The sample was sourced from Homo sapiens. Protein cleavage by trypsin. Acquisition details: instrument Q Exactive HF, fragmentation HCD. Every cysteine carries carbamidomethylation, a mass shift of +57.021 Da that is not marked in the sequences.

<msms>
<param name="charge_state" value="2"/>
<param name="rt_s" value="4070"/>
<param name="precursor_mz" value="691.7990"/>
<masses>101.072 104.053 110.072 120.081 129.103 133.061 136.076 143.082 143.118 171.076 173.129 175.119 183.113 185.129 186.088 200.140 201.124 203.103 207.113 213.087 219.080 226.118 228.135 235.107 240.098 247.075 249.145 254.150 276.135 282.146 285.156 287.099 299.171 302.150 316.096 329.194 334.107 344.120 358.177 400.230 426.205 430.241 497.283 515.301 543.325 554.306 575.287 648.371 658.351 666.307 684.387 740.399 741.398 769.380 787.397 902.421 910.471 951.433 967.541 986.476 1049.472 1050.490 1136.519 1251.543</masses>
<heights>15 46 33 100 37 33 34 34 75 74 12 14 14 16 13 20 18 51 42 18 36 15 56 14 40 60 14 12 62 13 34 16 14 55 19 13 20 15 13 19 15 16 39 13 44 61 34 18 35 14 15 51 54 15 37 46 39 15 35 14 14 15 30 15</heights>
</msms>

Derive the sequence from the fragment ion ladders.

Precursor m/z 691.7990 at 2+ works out to 1381.583 Da neutral mass.

y series, read from the C-terminus, starting from water plus a proton (19.018):
y2 203.103: +184.085 = possibly P + S (order not shown)
y4 430.241: +227.138 = possibly A + R, or L/I + N, or Q + V (order not shown)
y5 543.325: +113.084 = L/I
y6 658.351: +115.026 = D
y7 787.397: +129.046 = E
y8 902.421: +115.024 = D
y10 1136.519: +234.098 = possibly A + Y, or F + S, or H + P (order not shown)
y11 1251.543: +115.024 = D
Step from the last y ion to MH+: 131.05 = M

b ions in order from the N-terminus, measured from a proton (1.007):
b2 247.075: +246.068 = possibly D + M (order not shown)
b3 334.107: +87.032 = S

Joining the ladders at b 334.107 and y 902.421: 147.07 = F

Sequence with mass gaps: MDSFDEDL<gap 227.138><gap 184.085>. Leu and Ile weigh the same, so both are written L.

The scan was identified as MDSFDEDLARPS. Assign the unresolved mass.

227.138 = AR (calculated 227.138)
184.085 = PS (calculated 184.085)
Peptide mass: 1381.582 Da (calculated).

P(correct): 99%
Peak assignments:
104.05: imm M
120.08: imm F
203.10: y2+
219.08: a2+
247.08: b2+
316.10: b3-H2O+
334.11: b3+
430.24: y4+
543.33: y5+
658.35: y6+
769.38: y7-H2O+
787.40: y7+
902.42: y8+
1136.52: y10+
1251.54: y11+